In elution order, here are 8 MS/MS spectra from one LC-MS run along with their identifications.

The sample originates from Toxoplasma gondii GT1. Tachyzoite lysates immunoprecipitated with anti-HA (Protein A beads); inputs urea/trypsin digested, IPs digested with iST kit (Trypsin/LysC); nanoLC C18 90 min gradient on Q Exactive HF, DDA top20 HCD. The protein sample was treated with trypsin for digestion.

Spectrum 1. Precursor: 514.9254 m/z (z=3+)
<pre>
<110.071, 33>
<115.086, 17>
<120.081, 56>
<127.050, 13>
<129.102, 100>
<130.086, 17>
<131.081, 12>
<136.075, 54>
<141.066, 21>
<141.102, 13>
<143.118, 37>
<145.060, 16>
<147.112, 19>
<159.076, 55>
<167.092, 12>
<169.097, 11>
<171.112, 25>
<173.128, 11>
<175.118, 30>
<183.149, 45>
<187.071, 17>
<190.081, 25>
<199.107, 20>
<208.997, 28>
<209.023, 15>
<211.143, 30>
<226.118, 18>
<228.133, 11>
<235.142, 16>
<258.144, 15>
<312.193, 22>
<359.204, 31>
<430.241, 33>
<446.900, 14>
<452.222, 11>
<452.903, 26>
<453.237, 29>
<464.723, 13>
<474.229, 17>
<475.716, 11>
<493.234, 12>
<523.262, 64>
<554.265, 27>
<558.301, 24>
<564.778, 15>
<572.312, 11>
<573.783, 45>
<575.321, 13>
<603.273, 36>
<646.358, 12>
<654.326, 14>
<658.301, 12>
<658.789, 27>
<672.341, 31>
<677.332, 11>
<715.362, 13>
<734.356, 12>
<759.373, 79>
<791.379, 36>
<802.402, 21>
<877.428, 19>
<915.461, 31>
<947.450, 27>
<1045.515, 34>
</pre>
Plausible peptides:
1) DAPLTPASEQKEEK (0.90)
Calculated monoisotopic mass: 1541.7573 Da
Matched intensity: 28%
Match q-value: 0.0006
Protein: Inhibitor of cysteine protease 2 (TGGT1_272660, A0A125YVP4)
Fragment matches: 129.102 = y1-H2O, 523.262 = y9 2+, 159.076 = a2, 573.783 = y10 2+, 1045.515 = y9, 453.237 = y12 3+ isotope, 452.903 = y12 3+, 147.112 = y1, 877.428 = y7, 187.071 = b2, 130.086 = y1-NH3, 258.144 = y2-H2O, 564.778 = y10-H2O 2+

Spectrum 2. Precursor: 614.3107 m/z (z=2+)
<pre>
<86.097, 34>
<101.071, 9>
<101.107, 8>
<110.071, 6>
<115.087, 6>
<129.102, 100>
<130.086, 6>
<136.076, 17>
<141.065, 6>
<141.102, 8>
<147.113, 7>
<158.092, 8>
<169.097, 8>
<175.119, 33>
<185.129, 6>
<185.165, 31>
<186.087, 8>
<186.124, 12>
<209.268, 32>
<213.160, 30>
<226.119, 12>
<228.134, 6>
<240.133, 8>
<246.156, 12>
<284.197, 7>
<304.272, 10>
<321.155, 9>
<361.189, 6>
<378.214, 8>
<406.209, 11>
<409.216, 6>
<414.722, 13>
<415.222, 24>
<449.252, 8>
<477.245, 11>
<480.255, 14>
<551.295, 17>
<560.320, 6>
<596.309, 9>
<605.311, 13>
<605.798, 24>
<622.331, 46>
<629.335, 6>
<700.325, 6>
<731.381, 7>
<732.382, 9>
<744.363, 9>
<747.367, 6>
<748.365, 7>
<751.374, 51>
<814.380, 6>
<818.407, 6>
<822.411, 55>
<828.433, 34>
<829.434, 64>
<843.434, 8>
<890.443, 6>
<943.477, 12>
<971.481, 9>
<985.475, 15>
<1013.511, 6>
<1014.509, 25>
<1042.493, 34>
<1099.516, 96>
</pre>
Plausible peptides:
1) KGGYAEAAAAYR (0.99)
Calculated monoisotopic mass: 1226.6044 Da
Matched intensity: 47%
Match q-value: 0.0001
Protein: peptidylprolyl isomerase (TGGT1_283850, S7UMS7)
Fragment matches: 1099.516 = y11, 822.411 = y8, 751.374 = y7, 622.331 = y6, 1042.493 = y10, 175.119 = y1, 605.798 = parent-NH3 2+, 551.295 = y5, 136.076 = immonium Y, 985.475 = y9, 480.255 = y4, 605.311 = parent-H2O 2+, 226.119 = b3-NH3, 186.124 = b2, 477.245 = b5, 406.209 = b4, 321.155 = y2-NH3, 158.092 = y1-NH3, 378.214 = a4, 101.107 = a1, 449.252 = a5, 169.097 = b2-NH3, 748.365 = b8, 409.216 = y3, 890.443 = b10
Probably mixed in: VLANPGNSQVAR, 2+, precursor 613.34. Ions: 213.160 = b2, 246.156 = y2, 284.197 = b3, 560.320 = y5, 731.381 = y7, 828.433 = y8, 1013.511 = y10

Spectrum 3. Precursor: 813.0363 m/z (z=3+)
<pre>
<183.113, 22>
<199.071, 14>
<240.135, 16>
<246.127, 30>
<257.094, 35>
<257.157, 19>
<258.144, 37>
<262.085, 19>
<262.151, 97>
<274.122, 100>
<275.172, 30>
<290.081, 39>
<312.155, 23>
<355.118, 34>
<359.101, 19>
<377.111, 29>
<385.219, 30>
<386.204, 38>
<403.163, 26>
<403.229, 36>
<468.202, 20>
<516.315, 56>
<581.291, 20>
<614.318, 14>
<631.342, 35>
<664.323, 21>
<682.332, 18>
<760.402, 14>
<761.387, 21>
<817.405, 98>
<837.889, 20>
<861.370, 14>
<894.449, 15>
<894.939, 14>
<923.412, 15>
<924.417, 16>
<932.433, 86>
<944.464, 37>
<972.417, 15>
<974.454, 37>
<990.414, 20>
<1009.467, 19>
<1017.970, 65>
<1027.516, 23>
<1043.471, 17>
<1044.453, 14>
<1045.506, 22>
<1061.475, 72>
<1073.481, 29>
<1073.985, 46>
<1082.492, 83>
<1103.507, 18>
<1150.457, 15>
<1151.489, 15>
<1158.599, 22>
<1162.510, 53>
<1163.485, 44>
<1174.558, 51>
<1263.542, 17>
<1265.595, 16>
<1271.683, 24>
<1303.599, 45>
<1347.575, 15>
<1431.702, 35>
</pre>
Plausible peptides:
1) IC(cam)ESC(cam)LNEKELEDGEDIQQK (0.99)
Calculated monoisotopic mass: 2436.0785 Da
Matched intensity: 63%
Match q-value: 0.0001
Protein: Alanine--tRNA ligase (TGGT1_219540, S7WHV1)
Fragment matches: 274.122 = b2, 817.405 = y7, 932.433 = y8, 1082.492 = y18 2+, 1061.475 = y9, 1017.970 = y17 2+, 516.315 = y4, 1162.510 = y19 2+, 1174.558 = y10, 1073.985 = y18-NH3 2+, 1303.599 = y11, 290.081 = internal C(cam)E, 386.204 = y3-NH3, 258.144 = y2-NH3, 974.454 = y16 2+, 403.229 = y3, 631.342 = y5, 1431.702 = y12, 275.172 = y2, 385.219 = y3-H2O, 246.127 = a2, 377.111 = internal C(cam)ES, 1073.481 = y18-H2O 2+, 403.163 = b3, 837.889 = y14 2+, 359.101 = internal C(cam)ES-H2O, 262.085 = internal C(cam)E-CO, 1043.471 = y9-H2O, 1263.542 = b10, 614.318 = y5-NH3, 1044.453 = y9-NH3

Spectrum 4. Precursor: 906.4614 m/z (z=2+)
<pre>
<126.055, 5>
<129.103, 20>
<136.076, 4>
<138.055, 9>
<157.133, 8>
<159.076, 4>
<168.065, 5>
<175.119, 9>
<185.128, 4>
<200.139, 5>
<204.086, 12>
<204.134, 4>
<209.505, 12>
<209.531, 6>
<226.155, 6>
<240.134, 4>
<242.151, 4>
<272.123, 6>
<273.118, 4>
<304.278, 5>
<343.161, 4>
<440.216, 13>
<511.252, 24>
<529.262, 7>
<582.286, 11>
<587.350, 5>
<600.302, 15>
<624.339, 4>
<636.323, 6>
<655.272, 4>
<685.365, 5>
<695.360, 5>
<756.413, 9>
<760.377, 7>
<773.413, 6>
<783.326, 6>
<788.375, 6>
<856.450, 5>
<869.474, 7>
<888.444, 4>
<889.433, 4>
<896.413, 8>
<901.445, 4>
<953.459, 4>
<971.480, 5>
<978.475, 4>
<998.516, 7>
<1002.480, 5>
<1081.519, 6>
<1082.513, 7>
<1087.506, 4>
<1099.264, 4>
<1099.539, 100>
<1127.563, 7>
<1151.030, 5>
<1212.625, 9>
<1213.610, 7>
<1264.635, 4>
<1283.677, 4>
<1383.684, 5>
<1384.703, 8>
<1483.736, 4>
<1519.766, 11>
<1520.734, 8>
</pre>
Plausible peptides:
1) ASVAEAAIPGGDGEAAQLGK (0.99)
Calculated monoisotopic mass: 1810.9061 Da
Matched intensity: 53%
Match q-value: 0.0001
Protein: ACR, COG2135 domain-containing protein (TGGT1_251490, S7V032)
Fragment matches: 1099.539 = y12, 511.252 = b6-H2O, 129.103 = y1-H2O, 600.302 = b7, 440.216 = b5-H2O, 582.286 = b7-H2O, 1212.625 = y13, 157.133 = internal AI-CO, 1082.513 = y12-NH3, 529.262 = b6, 773.413 = y8, 272.123 = internal AEA, 1081.519 = y12-H2O, 587.350 = y6, 1002.480 = y11, 888.444 = y9, 343.161 = internal AEAA, 185.128 = internal AI, 1283.677 = y14, 242.151 = internal QL, 159.076 = b2, 240.134 = b3-H2O, 1483.736 = y16, 204.134 = y2

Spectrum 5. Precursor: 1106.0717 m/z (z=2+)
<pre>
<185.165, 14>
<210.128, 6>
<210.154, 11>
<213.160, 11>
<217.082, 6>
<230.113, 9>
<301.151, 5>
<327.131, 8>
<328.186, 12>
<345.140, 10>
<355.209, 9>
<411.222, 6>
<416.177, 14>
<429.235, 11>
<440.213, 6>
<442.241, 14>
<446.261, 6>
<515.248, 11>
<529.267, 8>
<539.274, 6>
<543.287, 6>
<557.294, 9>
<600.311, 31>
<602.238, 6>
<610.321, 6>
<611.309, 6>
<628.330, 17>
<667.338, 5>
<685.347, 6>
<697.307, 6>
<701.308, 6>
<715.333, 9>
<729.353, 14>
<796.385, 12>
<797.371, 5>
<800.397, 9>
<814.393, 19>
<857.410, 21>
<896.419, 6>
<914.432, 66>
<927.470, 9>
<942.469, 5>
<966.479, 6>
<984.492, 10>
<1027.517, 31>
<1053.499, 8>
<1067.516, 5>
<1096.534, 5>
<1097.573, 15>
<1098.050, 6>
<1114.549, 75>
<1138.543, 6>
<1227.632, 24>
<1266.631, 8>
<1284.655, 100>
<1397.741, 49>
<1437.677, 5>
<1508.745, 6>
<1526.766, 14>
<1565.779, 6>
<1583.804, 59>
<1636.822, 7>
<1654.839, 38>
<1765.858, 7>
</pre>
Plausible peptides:
1) VIDTQAGELGLSLGGAEGTSHAK (0.99)
Calculated monoisotopic mass: 2210.1179 Da
Matched intensity: 84%
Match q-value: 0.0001
Protein: Uncharacterized protein (TGGT1_209600, A0A125YSN2)
Fragment matches: 1284.655 = y14, 1114.549 = y12, 914.432 = y10, 1583.804 = y17, 1397.741 = y15, 1654.839 = y18, 1027.517 = y11, 600.311 = y6, 1227.632 = y13, 857.410 = y9, 814.393 = b8, 628.330 = b6, 729.353 = y7, 442.241 = y4, 416.177 = internal DTQA, 185.165 = a2, 328.186 = b3, 796.385 = b8-H2O, 429.235 = b4, 213.160 = b2, 984.492 = b10, 345.140 = internal DTQ, 557.294 = b5, 927.470 = b9, 230.113 = internal TQ, 355.209 = y3, 800.397 = y8, 327.131 = internal DTQ-H2O, 1636.822 = y18-H2O, 1765.858 = y19-NH3, 610.321 = b6-H2O, 217.082 = internal DT, 896.419 = y10-H2O, 685.347 = b7, 411.222 = b4-H2O, 1565.779 = y17-H2O, 611.309 = b6-NH3, 543.287 = y5, 942.469 = y20 2+, 1096.534 = y12-H2O, 797.371 = b8-NH3, 667.338 = b7-H2O, 301.151 = internal TQA

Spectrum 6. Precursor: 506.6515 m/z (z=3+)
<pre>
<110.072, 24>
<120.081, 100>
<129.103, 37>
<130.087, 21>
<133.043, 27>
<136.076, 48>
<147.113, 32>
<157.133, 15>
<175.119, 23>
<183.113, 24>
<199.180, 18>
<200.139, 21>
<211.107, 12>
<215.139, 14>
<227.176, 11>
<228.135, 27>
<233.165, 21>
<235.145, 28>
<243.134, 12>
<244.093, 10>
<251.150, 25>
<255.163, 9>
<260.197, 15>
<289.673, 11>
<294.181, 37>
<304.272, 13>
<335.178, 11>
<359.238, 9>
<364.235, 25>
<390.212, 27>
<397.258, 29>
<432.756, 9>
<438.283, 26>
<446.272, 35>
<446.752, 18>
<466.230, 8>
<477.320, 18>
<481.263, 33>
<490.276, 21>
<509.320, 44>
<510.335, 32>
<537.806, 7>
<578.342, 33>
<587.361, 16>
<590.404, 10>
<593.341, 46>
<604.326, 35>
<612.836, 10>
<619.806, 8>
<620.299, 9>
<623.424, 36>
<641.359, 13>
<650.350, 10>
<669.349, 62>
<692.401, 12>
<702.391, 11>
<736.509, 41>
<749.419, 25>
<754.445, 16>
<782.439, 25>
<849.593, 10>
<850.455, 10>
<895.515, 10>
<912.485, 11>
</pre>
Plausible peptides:
1) RLPAAC(cam)ILLIHLK (0.99)
Calculated monoisotopic mass: 1516.9276 Da
Matched intensity: 38%
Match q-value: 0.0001
Protein: Rhoptry neck protein RON3 (TGGT1_223920, S7UWM8)
Fragment matches: 669.349 = b6, 509.320 = b5, 736.509 = y6, 129.103 = y1-H2O, 623.424 = y5, 147.113 = y1, 397.258 = y3, 133.043 = immonium C(cam), 438.283 = b4, 364.235 = internal LIH, 782.439 = b7, 110.072 = immonium H, 175.119 = b3-H2O 2+, 130.087 = y1-NH3, 477.320 = internal LLIH, 754.445 = a7, 260.197 = y2, 641.359 = a6, 335.178 = b6 2+, 849.593 = y7, 895.515 = b8, 255.163 = b5 2+

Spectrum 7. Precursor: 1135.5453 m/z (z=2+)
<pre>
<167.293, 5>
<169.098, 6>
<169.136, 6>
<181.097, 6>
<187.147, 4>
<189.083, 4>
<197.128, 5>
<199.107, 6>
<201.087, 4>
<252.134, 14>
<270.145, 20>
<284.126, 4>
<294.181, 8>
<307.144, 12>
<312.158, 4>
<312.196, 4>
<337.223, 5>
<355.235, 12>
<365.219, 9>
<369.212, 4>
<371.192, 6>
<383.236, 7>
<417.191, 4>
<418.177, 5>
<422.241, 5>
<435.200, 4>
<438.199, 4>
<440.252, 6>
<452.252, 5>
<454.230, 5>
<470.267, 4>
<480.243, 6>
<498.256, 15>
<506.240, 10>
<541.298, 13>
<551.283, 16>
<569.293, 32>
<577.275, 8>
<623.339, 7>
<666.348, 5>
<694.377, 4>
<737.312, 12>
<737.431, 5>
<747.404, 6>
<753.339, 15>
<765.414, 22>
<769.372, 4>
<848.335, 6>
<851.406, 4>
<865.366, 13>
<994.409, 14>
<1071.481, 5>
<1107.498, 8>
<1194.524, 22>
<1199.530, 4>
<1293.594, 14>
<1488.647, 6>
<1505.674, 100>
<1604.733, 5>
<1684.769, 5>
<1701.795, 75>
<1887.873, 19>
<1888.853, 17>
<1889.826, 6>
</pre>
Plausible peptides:
1) APTIGEPVPDVSLEQC(cam)AAQC(cam)K (0.99)
Calculated monoisotopic mass: 2269.0719 Da
Matched intensity: 82%
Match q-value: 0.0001
Protein: Micronemal protein 4 (MIC4, Q9XZH7)
Fragment matches: 1505.674 = y13, 1701.795 = y15, 569.293 = b6, 765.414 = b8, 1194.524 = y10, 270.145 = b3, 1887.873 = y17, 551.283 = b6-H2O, 498.256 = internal PTIGE, 753.339 = y13 2+, 1293.594 = y11, 994.409 = y8, 252.134 = b3-H2O, 541.298 = a6, 865.366 = y7, 307.144 = y2, 737.312 = y6, 506.240 = y4, 365.219 = b4-H2O, 1107.498 = y9, 577.275 = y5, 294.181 = internal PVP, 440.252 = b5, 181.097 = internal PT-H2O, 747.404 = b8-H2O, 1488.647 = y13-NH3, 199.107 = internal PT, 169.098 = b2, 848.335 = y7-NH3, 371.192 = internal LEQ, 1604.733 = y14, 418.177 = y3-NH3, 422.241 = b5-H2O, 666.348 = b7, 197.128 = internal PV, 1684.769 = y15-NH3, 369.212 = internal PTIG, 312.158 = internal VPD, 435.200 = y3, 417.191 = y3-H2O, 851.406 = y15 2+, 284.126 = internal GEP

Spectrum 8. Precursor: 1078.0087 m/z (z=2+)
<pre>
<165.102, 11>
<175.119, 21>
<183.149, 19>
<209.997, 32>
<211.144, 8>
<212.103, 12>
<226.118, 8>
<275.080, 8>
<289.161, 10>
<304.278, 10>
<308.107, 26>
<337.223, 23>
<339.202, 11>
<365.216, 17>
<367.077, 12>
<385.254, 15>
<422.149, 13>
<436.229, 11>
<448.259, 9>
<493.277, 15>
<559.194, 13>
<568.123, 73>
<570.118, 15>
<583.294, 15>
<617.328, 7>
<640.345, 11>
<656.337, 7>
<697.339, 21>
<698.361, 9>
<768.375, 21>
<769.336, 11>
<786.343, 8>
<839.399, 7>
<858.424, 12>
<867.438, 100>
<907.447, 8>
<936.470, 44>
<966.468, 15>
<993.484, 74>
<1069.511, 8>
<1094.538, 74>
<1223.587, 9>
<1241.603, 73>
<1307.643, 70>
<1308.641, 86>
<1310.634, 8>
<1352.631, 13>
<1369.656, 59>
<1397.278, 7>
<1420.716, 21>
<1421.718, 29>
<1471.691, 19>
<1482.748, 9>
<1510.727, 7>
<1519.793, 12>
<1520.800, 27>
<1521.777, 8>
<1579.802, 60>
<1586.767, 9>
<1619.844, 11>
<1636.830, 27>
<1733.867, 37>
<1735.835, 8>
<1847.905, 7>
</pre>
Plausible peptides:
1) FC(cam)NPGPIQFTGPAANFFNR (0.99)
Calculated monoisotopic mass: 2154.0105 Da
Matched intensity: 61%
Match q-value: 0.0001
Protein: Probable ATP-dependent 6-phosphofructokinase (TGGT1_240890, S7W0F4)
Fragment matches: 867.438 = y16 2+, 1094.538 = y10, 993.484 = y9, 1241.603 = y11, 1579.802 = y14, 1369.656 = y12, 936.470 = y8, 1733.867 = y16, 1636.830 = y15, 308.107 = b2, 175.119 = y1, 697.339 = y5, 768.375 = y6, 183.149 = internal PI-CO, 365.216 = internal PGPI, 583.294 = y4, 493.277 = internal PGPIQ, 422.149 = b3, 559.194 = b5-NH3, 1352.631 = y12-NH3, 858.424 = y16-H2O 2+, 212.103 = internal NP, 339.202 = internal PIQ, 769.336 = b7-NH3, 640.345 = internal PGPIQF, 436.229 = y3, 289.161 = y2, 1223.587 = y11-H2O, 1482.748 = y13, 211.144 = internal PI, 1069.511 = parent-NH3 2+, 226.118 = internal GPA, 275.080 = internal C(cam)N, 1847.905 = y17, 839.399 = y7